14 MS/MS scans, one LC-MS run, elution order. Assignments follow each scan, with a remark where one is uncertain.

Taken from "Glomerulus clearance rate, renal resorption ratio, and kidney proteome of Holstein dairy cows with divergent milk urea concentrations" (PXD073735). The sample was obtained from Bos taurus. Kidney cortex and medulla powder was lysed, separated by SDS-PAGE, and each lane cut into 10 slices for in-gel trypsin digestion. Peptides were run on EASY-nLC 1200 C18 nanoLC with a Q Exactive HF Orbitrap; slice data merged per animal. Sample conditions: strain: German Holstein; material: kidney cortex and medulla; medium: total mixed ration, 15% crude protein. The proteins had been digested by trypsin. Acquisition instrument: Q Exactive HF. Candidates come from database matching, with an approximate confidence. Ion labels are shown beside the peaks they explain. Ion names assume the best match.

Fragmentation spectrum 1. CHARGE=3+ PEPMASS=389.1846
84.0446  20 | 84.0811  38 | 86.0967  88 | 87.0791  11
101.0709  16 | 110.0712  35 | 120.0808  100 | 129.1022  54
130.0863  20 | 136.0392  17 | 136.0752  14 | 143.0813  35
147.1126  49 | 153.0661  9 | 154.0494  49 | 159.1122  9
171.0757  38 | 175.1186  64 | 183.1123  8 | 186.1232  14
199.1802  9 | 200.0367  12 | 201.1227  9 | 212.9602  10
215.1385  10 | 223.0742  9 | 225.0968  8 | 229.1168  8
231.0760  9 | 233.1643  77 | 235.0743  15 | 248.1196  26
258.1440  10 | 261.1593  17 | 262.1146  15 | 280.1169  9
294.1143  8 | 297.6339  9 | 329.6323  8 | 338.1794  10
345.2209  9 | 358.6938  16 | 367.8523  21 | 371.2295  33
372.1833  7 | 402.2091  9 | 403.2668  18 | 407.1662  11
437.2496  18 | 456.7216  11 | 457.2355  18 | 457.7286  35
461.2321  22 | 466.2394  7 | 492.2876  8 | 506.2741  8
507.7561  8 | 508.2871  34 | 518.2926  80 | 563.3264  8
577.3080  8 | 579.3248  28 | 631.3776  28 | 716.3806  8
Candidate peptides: not identified
Neutral mass: 1164.532 Da

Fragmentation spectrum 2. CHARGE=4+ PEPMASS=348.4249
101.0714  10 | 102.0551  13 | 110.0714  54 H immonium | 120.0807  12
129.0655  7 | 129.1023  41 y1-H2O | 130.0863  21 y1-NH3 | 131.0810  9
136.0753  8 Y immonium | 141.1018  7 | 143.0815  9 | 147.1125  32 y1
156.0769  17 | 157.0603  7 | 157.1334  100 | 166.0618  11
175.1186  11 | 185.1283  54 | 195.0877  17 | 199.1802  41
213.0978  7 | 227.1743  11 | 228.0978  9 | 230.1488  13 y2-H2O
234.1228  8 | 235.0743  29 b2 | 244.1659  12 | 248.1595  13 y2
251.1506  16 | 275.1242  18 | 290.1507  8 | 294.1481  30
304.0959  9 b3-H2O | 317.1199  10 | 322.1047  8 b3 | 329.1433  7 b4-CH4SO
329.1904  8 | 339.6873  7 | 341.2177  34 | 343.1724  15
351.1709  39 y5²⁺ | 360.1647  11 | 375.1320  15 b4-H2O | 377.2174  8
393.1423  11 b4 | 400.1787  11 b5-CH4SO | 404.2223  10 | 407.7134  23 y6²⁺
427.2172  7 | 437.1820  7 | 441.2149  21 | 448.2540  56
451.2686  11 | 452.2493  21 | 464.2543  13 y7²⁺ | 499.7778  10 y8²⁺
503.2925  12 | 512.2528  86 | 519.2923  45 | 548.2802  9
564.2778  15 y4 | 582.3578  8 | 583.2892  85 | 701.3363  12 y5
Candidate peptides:
* M(ox)SSAALIHH(ox)YTK, about even
* M(ox)SSAALIH(ox)HYTK, less likely
Positional isomers that this scan does not fully resolve.
Neutral mass: 1389.670 Da

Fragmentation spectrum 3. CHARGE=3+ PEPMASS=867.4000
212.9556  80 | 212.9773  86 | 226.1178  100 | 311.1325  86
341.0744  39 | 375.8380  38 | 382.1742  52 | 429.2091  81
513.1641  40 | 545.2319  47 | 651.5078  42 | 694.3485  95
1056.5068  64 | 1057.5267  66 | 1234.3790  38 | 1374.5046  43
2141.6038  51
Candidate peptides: none found
Neutral mass: 2599.178 Da

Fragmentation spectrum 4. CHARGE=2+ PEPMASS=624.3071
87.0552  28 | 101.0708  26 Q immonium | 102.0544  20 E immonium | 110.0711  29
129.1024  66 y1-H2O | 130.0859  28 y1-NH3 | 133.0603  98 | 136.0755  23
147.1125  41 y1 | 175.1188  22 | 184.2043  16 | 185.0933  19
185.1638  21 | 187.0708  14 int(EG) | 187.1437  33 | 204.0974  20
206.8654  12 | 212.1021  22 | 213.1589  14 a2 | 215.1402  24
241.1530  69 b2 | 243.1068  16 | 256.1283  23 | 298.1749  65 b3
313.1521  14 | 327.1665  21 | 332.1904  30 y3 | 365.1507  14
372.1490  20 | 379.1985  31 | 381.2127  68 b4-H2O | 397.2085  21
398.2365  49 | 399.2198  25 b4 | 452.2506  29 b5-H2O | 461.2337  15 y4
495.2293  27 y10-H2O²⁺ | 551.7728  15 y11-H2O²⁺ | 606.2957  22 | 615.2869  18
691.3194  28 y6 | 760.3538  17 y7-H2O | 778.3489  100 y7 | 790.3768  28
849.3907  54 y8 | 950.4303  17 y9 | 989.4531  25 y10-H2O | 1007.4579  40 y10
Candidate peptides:
* (fo)-VLGTASTEEGQK, highly likely
PTMs: formylation on the N-terminus
Precursor mass error: -3.6 ppm
Share of listed intensity explained: 57%
Cleavages seen: 8 of 11
Neutral mass: 1246.600 Da
Order not fixed by the main ion series: V1-L2, T7-E8, G10-Q11

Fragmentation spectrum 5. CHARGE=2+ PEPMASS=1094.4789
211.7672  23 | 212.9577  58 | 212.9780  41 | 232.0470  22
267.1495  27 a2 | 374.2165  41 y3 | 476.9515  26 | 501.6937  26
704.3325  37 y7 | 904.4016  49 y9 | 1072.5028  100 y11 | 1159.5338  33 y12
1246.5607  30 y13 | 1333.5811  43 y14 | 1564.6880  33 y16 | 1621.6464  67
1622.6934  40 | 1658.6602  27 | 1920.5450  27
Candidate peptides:
* FFEAAGGC(pam)SSSPAAEGSADAQR at M+1, highly likely
PTMs: propionamide on C8
Share of listed intensity explained: 52%
Cleavages seen: 8 of 21
Neutral mass: 2186.943 Da (M+1 peak)
Order not fixed by the main ion series: F1-G6, G7-C8, P12-A13, A14-E15, G16-D19, A20-R22

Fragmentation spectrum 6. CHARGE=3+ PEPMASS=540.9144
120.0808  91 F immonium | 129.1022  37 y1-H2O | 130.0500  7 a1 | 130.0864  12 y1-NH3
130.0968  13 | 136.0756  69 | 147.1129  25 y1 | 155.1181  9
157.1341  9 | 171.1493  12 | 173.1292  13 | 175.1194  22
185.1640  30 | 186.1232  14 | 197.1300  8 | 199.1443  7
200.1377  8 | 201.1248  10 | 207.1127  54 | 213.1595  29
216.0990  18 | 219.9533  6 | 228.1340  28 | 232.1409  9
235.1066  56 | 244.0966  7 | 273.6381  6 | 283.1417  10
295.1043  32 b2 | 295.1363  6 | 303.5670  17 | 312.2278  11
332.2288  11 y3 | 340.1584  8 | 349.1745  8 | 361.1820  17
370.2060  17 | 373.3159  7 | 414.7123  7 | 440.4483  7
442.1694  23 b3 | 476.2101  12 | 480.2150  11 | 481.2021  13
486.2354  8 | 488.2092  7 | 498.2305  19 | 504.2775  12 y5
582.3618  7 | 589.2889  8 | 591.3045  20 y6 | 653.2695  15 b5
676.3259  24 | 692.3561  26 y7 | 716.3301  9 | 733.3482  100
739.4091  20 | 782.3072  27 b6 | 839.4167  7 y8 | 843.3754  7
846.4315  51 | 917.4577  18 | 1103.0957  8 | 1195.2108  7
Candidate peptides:
* (fo)-EHFPNEFTSGDGKK, more likely than not
Neutral mass: 1619.721 Da

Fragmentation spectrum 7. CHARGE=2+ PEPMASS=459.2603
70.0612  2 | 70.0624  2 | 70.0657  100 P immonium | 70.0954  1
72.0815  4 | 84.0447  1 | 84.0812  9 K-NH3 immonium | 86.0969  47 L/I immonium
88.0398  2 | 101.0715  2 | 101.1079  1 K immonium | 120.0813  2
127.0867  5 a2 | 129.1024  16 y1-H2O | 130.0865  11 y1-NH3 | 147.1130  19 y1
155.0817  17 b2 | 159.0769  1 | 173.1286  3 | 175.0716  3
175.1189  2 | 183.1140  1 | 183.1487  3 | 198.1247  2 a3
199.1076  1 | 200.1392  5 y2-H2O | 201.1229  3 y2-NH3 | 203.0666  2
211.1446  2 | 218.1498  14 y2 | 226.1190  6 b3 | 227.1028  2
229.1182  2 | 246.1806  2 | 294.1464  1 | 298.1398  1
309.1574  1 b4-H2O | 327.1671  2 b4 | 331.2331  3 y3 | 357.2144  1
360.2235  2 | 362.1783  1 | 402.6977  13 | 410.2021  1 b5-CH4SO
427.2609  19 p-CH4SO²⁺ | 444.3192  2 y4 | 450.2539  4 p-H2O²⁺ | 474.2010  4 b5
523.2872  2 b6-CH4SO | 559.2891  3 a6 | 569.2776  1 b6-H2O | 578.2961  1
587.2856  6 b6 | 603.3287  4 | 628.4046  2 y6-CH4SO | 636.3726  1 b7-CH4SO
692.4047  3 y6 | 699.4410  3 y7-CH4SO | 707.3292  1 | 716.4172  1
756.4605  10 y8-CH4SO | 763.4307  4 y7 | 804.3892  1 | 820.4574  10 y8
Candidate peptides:
* PGATM(ox)LLAK, almost certain
PTMs: oxidation on M5
Precursor mass error: +0.9 ppm
Share of listed intensity explained: 83%
Cleavages seen: 8 of 8
Neutral mass: 916.506 Da
Order not fixed by the main ion series: none

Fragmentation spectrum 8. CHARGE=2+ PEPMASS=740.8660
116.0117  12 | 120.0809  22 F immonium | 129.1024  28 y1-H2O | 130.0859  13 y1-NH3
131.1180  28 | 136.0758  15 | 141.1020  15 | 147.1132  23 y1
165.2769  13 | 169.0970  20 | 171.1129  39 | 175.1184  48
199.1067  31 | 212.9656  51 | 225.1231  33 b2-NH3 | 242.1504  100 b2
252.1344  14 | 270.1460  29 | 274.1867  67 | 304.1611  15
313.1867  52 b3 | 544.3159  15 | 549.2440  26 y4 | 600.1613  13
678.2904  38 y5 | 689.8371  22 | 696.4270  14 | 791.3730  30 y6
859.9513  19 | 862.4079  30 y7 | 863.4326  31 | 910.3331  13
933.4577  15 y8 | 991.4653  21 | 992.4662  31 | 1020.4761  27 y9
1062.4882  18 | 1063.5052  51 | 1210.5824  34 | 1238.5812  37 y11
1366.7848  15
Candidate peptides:
* LQAFSAAIENC(pam)NK at M+1, almost certain
PTMs: propionamide on C11
Share of listed intensity explained: 41%
Cleavages seen: 9 of 12
Neutral mass: 1479.717 Da (M+1 peak)
Order not fixed by the main ion series: L1-Q2, N10-N12

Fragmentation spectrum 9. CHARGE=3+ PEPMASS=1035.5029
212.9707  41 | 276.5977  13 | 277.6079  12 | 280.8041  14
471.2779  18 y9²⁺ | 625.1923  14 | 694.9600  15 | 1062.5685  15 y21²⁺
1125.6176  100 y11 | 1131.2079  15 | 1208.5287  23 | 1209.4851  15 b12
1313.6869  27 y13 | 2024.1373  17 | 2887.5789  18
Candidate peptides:
* DPSSHDIN(deam)GGVEPTPSTVSTPSPSADLLGLR, less likely
* DPSSHDINGGVEPTPSTVSTPSPSADLLGLR at M+1, less likely
The extra dalton could be deamidation or an isotope peak.
Neutral mass: 3103.487 Da

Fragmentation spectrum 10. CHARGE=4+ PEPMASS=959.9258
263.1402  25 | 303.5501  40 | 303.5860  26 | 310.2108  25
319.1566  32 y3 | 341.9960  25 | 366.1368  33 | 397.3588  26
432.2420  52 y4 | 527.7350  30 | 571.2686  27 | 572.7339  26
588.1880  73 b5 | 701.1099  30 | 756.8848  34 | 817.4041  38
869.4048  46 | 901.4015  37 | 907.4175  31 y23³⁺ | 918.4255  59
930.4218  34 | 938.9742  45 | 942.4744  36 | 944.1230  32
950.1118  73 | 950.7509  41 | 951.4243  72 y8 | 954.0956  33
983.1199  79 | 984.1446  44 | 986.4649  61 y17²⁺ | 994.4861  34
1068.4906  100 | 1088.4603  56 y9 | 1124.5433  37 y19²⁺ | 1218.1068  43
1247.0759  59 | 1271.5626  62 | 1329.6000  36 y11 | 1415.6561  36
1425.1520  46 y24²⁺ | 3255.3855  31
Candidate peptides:
* DDNNESDVVEN(deam)LDEIYHTGTFVQIHEM(ox)QDLGDK, less likely
* DDNNESDVVENLDEIYHTGTFVQIHEM(ox)QDLGDK at M+1, less likely
* DDNNESDVVENLDEIYHTGTFVQ(deam)IHEM(ox)QDLGDK, less likely
Neutral mass: 3835.674 Da

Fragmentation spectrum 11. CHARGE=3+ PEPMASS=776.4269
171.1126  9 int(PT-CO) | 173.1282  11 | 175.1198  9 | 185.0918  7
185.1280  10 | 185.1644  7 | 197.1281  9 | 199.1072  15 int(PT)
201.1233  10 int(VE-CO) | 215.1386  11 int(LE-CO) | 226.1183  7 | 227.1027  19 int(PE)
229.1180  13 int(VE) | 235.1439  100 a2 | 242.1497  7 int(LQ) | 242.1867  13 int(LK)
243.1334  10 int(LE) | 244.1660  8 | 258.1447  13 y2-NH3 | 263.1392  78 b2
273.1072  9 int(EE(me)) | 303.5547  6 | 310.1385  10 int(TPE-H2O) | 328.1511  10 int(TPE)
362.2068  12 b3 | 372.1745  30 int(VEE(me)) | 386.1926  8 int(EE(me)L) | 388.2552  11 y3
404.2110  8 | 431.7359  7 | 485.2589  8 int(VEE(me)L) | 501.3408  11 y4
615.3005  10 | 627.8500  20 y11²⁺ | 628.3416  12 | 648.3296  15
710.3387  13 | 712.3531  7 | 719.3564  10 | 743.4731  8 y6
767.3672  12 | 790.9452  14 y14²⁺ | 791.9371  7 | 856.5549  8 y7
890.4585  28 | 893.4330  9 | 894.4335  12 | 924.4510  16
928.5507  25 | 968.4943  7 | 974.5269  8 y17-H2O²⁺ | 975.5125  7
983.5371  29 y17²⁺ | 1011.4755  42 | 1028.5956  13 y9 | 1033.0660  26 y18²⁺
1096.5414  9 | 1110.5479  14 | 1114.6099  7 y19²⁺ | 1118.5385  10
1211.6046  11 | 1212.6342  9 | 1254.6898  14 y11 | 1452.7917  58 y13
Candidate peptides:
* VYVEE(me)LKPTPEGDLEILLQK, about even
* VYVE(me)ELKPTPEGDLEILLQK, about even
Positional isomers that this scan does not fully resolve.
Neutral mass: 2326.259 Da

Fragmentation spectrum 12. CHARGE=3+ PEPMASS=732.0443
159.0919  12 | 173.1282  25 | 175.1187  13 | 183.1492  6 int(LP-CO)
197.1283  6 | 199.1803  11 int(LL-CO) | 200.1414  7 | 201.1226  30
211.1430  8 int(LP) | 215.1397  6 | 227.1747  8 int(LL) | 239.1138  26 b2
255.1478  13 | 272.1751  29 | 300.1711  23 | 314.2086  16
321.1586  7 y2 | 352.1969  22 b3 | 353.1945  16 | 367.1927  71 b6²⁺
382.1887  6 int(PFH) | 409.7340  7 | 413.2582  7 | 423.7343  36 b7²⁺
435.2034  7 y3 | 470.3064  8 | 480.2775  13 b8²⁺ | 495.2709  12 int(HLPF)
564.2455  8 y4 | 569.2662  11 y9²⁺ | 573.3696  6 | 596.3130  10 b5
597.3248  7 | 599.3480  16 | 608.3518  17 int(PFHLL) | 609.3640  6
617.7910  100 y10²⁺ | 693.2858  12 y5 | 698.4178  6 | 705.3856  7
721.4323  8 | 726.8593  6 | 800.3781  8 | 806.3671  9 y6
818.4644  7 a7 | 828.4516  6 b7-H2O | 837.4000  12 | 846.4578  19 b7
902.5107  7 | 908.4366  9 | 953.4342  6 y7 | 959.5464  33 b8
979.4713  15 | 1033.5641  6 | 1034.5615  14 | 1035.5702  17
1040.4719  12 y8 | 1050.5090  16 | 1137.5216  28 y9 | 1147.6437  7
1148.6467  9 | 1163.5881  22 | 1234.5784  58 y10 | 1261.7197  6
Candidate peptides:
* THLPFHLLPPSFLEENC(pam)K at M+1, almost certain
PTMs: propionamide on C17
Share of listed intensity explained: 57%
Cleavages seen: 14 of 17
Neutral mass: 2193.111 Da (M+1 peak)
Order not fixed by the main ion series: T1-H2, P4-F5, C17-K18

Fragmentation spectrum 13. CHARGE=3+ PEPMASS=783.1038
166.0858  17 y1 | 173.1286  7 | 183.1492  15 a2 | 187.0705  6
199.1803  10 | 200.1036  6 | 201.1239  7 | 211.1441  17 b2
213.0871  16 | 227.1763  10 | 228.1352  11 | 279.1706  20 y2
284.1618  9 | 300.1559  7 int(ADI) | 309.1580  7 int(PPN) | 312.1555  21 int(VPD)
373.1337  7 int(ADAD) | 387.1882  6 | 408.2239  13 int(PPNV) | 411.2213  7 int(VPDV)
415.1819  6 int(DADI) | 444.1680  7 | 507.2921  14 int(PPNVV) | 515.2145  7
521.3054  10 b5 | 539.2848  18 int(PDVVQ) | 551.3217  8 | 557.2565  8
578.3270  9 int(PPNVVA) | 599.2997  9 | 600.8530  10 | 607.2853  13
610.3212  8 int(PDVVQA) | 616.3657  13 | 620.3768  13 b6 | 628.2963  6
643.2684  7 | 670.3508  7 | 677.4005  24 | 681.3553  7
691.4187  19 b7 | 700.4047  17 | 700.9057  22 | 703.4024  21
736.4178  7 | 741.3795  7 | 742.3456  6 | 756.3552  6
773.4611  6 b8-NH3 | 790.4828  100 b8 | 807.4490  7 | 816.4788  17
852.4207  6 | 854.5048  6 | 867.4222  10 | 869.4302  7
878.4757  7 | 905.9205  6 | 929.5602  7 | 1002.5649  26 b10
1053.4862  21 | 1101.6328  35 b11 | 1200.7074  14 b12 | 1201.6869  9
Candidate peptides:
* LPPNVVAVPDVVQAAADADILIF, highly likely
PTMs: none
Precursor mass error: +2.6 ppm
Share of listed intensity explained: 50%
Cleavages seen: 10 of 22
Neutral mass: 2346.290 Da
Order not fixed by the main ion series: L1-P2, P3-V5, P9-D10, Q13-L21

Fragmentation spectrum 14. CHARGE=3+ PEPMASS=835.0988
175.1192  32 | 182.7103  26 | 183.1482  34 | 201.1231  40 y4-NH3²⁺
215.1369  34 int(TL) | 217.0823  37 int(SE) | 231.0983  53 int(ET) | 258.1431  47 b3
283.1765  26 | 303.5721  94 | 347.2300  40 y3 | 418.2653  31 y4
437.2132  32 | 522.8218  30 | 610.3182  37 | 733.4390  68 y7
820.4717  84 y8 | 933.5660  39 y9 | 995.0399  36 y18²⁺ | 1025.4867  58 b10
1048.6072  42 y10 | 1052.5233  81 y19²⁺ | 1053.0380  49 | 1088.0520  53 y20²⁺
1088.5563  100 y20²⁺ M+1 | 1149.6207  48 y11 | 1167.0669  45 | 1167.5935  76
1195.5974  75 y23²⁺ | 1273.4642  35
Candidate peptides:
* LGSAADFLLDISETDLSTLTASIK with a sodium ion in place of a proton (+21.982 Da) (unlocalised), highly likely
Neutral mass: 2502.275 Da